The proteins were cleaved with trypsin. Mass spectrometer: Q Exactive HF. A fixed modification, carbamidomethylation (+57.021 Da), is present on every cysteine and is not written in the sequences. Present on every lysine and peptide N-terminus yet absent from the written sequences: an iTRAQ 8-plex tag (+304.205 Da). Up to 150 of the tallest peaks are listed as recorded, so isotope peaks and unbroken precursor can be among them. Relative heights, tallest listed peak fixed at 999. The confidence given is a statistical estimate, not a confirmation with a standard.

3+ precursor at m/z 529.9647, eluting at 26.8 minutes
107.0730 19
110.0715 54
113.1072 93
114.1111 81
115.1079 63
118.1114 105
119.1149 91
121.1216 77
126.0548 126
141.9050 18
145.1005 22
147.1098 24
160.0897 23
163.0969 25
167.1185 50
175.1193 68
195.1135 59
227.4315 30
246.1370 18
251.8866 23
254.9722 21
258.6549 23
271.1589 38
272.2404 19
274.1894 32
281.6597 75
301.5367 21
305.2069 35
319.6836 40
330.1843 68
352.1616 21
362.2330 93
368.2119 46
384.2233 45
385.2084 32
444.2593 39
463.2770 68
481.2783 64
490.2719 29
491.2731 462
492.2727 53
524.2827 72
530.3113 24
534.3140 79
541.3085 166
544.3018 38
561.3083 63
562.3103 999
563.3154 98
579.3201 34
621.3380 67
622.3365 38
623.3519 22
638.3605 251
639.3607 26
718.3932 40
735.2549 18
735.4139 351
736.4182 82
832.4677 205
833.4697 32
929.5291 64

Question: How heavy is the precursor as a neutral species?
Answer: The value is 1586.872 Da, the product of (m/z − 1.00728) and 3.

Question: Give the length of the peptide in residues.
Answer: Length: 13 residues.

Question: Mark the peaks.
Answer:
175.1193 → y_1
444.2593 → y_4
541.3085 → y_5
271.1589 → y_5^2
638.3605 → y_6
319.6836 → y_6^2
735.4139 → y_7
368.2119 → y_7^2
832.4677 → y_8
929.5291 → y_9
362.2330 → b_1
491.2731 → b_2
562.3103 → b_3
621.3380 → y_6-NH3
718.3932 → y_7-NH3
544.3018 → b_3-H2O
463.2770 → a_2
534.3140 → a_3
524.2827 → prec-NH3^3
167.1185 → int(PP-CO)
195.1135 → int(PP)
113.1072 → tag reporter
114.1111 → tag reporter
115.1079 → tag reporter
118.1114 → tag reporter
119.1149 → tag reporter
121.1216 → tag reporter
492.2727 → b_2 isotope
563.3154 → b_3 isotope
622.3365 → y_6-NH3 isotope
639.3607 → y_6 isotope
736.4182 → y_7 isotope
833.4697 → y_8 isotope

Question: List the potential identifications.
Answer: {"GEAPPPPPPPTAR": "99%"}

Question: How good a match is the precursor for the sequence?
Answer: From the calculated m/z, 529.9647, an error of 0.0 ppm follows.

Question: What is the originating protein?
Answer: Homeobox protein ARX (ARX, A0A452DUP2), residues 123 to 135.

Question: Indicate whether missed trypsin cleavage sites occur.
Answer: Missed sites: 0.

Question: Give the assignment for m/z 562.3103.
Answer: At m/z 562.3103: b_3, corresponding to the first 3 residues (GEA), charge 1+.